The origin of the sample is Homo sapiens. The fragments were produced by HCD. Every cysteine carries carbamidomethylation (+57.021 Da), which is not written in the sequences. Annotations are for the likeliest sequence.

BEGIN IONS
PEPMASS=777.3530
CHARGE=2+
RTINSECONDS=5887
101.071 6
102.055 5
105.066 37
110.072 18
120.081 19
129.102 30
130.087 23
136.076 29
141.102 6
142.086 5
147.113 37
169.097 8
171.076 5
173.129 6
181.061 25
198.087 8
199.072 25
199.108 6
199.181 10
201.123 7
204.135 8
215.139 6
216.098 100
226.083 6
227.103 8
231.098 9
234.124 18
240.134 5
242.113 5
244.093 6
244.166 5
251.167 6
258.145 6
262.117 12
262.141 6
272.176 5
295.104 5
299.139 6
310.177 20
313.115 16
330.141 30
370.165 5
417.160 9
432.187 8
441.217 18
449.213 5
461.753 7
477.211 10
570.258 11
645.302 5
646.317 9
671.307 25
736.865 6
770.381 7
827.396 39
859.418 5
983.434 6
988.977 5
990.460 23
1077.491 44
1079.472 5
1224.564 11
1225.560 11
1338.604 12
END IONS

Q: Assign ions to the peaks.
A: {"147.113": "y1 +K", "310.177": "y2 +Y", "441.217": "y3 +M", "570.258": "y4 +E", "671.307": "y5 +T", "770.381": "y6 +V", "827.396": "y7 +G", "990.460": "y8 +Y", "1077.491": "y9 +S", "1224.564": "y10 +F", "1338.604": "y11 +N", "216.098": "b2 +SQ", "330.141": "b3 +N", "477.211": "b4 +F", "129.102": "y1-H2O", "130.087": "y1-NH3", "198.087": "b2-H2O", "199.072": "b2-NH3", "313.115": "b3-NH3", "449.213": "a4", "173.129": "int(VT-CO)", "201.123": "int(VT)", "231.098": "int(TE)", "234.124": "int(NF-CO)", "240.134": "int(GVT-H2O)", "258.145": "int(GVT)", "262.117": "int(NF)", "101.071": "immonium Q", "102.055": "immonium E", "120.081": "immonium F", "136.076": "immonium Y", "1225.560": "y10 iso1"}

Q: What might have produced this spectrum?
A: SQNFSYGVTEMYK 0.99

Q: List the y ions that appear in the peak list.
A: y1, y2, y3, y4, y5, y6, y7, y8, y9, y10 and y11.

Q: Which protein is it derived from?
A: L-2-hydroxyglutarate dehydrogenase, mitochondrial (L2HGDH, Q9H9P8), residues 362 to 374.

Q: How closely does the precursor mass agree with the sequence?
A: Against the calculated m/z of 777.3507, the error is +3.0 ppm.